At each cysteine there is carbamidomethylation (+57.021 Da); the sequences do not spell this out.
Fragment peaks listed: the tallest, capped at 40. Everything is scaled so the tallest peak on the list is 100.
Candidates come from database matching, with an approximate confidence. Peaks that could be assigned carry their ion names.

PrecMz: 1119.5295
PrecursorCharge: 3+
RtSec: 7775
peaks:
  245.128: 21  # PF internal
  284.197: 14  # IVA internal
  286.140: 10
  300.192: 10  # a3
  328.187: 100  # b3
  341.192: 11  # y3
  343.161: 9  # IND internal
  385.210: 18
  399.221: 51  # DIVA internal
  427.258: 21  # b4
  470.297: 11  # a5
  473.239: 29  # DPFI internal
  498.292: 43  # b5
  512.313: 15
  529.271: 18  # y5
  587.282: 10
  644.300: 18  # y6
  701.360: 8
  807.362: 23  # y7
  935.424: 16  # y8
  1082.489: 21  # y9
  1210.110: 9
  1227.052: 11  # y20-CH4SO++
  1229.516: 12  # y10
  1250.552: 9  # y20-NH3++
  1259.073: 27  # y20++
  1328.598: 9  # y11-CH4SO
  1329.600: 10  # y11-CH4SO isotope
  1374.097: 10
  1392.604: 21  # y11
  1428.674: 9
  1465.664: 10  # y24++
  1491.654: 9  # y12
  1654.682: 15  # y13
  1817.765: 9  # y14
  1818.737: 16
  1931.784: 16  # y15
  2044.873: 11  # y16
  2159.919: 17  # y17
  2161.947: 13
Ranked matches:
1. VDIVAINDPFIDLNYM[Dioxidation]VYM[Oxidation]FQYDSTHGK, probability 90%
Elemental formula: C152H222N34O48S2
Calculated monoisotopic mass: 3355.5417 Da
Bonds covered: 18 of 27
Protein: Glyceraldehyde-3-phosphate dehydrogenase (GAPDH, P04406)
Residues: 28-55
Species: Homo sapiens
Precursor neutral mass: 3355.567 Da
Stretches of unproven order: V1-I3, I6-D8, P9-I11, S24-T25, H26-K28

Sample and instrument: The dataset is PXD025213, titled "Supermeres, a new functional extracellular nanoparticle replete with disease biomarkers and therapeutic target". Organism of origin: Homo sapiens. Proteolytic enzyme: trypsin. Note that the data were acquired on Q Exactive Plus with HCD fragmentation.